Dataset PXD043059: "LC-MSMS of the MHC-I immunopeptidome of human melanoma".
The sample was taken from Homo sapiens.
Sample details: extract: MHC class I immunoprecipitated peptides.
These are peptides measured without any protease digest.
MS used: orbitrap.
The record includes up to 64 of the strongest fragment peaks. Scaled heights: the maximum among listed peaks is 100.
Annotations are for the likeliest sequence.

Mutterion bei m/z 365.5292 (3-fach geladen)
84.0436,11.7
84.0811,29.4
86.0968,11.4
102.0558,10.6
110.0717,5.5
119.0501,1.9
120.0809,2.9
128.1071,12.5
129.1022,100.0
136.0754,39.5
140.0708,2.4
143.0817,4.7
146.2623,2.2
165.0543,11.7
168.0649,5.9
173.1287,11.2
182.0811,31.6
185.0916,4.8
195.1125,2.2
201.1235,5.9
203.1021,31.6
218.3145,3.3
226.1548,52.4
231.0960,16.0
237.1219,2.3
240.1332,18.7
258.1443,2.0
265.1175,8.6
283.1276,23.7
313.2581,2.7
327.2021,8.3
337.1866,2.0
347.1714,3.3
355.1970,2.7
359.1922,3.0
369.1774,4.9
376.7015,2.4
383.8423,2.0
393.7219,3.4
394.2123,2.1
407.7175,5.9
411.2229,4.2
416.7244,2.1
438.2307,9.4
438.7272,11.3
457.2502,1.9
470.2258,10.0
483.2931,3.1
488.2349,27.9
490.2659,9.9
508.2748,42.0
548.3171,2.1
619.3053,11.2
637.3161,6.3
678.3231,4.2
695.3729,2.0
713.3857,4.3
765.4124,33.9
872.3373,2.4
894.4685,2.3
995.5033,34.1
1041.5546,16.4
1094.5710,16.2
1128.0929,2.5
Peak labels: 182.0811 [y1] | 283.1276 [y2] | 411.2229 [y3] | 508.2748 [y4] | 637.3161 [y5] | 765.4124 [y6] | 995.5033 [y8] | 201.1235 [b2] | 457.2502 [b8^2] | 265.1175 [y2-H2O] | 490.2659 [y4-H2O] | 619.3053 [y5-H2O] | 438.7272 [y7-H2O^2] | 173.1287 [a2] | 1094.5710 [precursor] | 327.2021 [PKT internal] | 337.1866 [KEP-H2O internal] | 355.1970 [KEP internal] | 359.1922 [TEK internal] | 483.2931 [KEPK internal] | 488.2349 [TEKE internal] | 84.0436 [E-H2O immonium] | 84.0811 [K-NH3 immonium] | 102.0558 [E immonium] | 136.0754 [Y immonium]
Candidate sequences: {"VTEKEPKTY": "high"}
PTMs: none; Calculated monoisotopic mass: 1093.5655 Da; Intensity explained: 51%; Taxon: Homo sapiens; Observed mass: 1093.566 Da; Order not shown by the fragments: none